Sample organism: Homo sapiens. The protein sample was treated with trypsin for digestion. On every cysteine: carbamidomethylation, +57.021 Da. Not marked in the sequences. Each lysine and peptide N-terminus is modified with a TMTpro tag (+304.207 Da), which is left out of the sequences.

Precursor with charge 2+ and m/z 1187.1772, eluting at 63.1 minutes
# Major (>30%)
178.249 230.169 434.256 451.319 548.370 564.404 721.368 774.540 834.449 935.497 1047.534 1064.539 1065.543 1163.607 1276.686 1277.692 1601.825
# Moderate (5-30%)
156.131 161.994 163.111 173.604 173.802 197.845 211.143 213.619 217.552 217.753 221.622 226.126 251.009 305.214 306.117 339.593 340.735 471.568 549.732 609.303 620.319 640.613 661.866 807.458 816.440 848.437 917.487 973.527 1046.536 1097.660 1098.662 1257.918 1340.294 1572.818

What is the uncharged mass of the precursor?
M = (m/z − 1.00728) × 2 = 2372.340 Da.

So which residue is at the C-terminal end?
That is lysine (K).

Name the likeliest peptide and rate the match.
EGETITEVIHGEPIIK (prob. 99%)

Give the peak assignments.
[(451.319, "y1"), (564.404, "y2"), (774.540, "y4"), (1097.660, "y7"), (434.256, "b1"), (620.319, "b3"), (721.368, "b4"), (834.449, "b5"), (935.497, "b6"), (1064.539, "b7"), (1163.607, "b8"), (1276.686, "b9"), (816.440, "b5-H2O"), (917.487, "b6-H2O"), (1046.536, "b7-H2O"), (211.143, "internal PI"), (305.214, "cleaved tag"), (1065.543, "b7 isotope"), (1098.662, "y7 isotope"), (1277.692, "b9 isotope")]